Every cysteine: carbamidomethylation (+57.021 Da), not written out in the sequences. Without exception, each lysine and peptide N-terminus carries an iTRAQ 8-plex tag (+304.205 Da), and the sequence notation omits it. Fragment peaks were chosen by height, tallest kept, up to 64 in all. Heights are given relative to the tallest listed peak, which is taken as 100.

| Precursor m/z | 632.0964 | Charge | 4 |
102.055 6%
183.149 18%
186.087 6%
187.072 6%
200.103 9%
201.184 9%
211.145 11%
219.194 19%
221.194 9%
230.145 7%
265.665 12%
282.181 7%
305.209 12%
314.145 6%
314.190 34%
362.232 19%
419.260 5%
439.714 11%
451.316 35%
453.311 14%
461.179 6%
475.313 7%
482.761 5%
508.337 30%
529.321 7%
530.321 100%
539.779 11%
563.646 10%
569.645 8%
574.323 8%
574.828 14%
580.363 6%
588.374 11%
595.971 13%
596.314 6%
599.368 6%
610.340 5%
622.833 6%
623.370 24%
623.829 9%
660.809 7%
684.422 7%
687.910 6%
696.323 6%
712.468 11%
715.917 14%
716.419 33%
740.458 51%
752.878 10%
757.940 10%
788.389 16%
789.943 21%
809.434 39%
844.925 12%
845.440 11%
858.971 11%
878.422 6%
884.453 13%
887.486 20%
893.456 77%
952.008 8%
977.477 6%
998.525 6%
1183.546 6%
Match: GPAPLPLALAHCDVGEDGK - 0.99
Formula: C97[13C]14H181N29[15N]2O33S; Mass error: -0.2 ppm; Bonds covered: 14 of 18; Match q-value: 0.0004; Source protein: plastoquinol--plastocyanin reductase (PHATR_13358, B5Y3C9); Position in protein: 140-158; Species: Phaeodactylum tricornutum
What each peak is:
mz,ion
102.06,immonium E
183.15,internal-PL-CO
187.07,internal-GE
211.15,internal-PL
282.18,internal-APL
305.21,whole tag
362.23,b1
451.32,y1
508.34,y2
530.32,b3
595.97,y14^3
623.37,y3
660.81,y9^2
696.32,y10^2
712.47,a5
740.46,b5
752.88,y11^2
788.39,y12^2
809.43,y5
844.93,y13^2
858.97,b14^2
884.45,y14-H2O^2
887.49,b15^2
893.46,y14^2
952.01,b16^2
998.53,y16^2
1183.55,y8

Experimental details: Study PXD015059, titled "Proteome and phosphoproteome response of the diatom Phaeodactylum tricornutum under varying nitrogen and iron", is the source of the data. In terms of species, the sample is from Phaeodactylum tricornutum. Sample conditions: material: cells. Peptides were produced with trypsin as the protease. Which instrument? LTQ Orbitrap Velos.